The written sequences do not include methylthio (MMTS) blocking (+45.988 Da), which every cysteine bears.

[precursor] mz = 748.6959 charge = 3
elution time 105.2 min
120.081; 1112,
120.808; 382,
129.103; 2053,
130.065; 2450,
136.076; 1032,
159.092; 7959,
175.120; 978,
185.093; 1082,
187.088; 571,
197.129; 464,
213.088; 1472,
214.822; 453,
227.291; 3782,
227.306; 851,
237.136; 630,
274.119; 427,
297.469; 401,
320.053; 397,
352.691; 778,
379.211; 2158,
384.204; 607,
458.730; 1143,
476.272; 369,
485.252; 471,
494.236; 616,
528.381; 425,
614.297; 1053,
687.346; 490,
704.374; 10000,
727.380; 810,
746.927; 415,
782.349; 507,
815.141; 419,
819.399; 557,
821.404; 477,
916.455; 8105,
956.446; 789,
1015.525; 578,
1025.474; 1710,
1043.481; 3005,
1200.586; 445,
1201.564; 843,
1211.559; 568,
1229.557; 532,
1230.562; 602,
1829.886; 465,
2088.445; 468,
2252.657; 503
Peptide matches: {"VHFTEINDSWVPDPLDGFR": "high, 99%"}
PTMs: none; Elemental formula: C103H146N26O31; Calculated monoisotopic mass: 2243.0647 Da; Bond coverage: 14 of 18; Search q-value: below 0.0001; Precursor neutral mass: 2243.066 Da; Residues whose order the peaks leave open: V1-H2, N7-D8, P14-L15, G17-F18
Ion assignments:
y1+	175.120
y3+	379.211
y4+	494.236
y6+	704.374
y6++	352.691
y7+	819.399
y8+	916.455
y8++	458.730
y9+	1015.525
b2+	237.136
b3+	384.204
b4+	485.252
b5+	614.297
b6+	727.380
b8+	956.446
b9+	1043.481
b10+	1229.557
y6-NH3+	687.346
b9-H2O+	1025.474
b10-H2O+	1211.559
a10+	1201.564
int(PD-CO)	185.093
int(VP)	197.129
int(PD)	213.088
int(SW)	274.119
imm. F	120.081
imm. W	159.092
b10+ 13C	1230.562

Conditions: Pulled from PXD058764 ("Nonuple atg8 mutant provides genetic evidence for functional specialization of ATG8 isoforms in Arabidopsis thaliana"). The sample under study is from Arabidopsis thaliana. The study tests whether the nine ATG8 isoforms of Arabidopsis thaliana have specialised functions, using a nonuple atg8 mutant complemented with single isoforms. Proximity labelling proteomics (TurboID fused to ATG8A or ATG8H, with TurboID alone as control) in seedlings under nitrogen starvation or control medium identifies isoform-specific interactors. Proteolysis was carried out with trypsin. Instrument = Orbitrap Exploris 480; fragmentation = HCD.